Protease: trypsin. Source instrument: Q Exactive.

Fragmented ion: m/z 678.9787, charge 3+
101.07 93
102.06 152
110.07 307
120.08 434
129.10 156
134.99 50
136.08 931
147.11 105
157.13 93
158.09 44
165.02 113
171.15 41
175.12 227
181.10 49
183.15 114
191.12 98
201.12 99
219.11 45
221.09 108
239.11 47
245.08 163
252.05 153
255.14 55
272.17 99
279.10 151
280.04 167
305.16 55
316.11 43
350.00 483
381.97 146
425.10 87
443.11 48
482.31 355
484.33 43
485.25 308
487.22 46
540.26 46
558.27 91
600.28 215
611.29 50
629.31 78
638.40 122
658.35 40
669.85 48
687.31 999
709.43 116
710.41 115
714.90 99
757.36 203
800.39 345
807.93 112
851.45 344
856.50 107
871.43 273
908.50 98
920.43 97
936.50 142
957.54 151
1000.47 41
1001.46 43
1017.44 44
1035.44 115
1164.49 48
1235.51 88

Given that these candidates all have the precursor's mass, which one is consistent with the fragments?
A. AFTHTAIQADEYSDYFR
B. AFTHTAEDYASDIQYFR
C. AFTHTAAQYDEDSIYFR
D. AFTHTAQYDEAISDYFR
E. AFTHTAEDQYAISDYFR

D, AFTHTAQYDEAISDYFR.

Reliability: 0.99
Fragment annotation: 101.07 = immonium Q, 102.06 = immonium E, 110.07 = immonium H, 120.08 = immonium F, 136.08 = immonium Y, 158.09 = y1-NH3, 175.12 = y1, 191.12 = a2, 201.12 = int. IS, 219.11 = b2, 239.11 = int. TH, 245.08 = int. DE, 279.10 = int. YD, 305.16 = y2-NH3, 316.11 = int. DEA, 485.25 = y3, 540.26 = b5-H2O, 558.27 = b5, 600.28 = y4, 611.29 = b6-H2O, 629.31 = b6, 687.31 = y5, 757.36 = b7, 800.39 = y6, 871.43 = y7, 920.43 = b8, 1000.47 = y8, 1017.44 = b9-H2O, 1035.44 = b9, 1164.49 = b10, 1235.51 = b11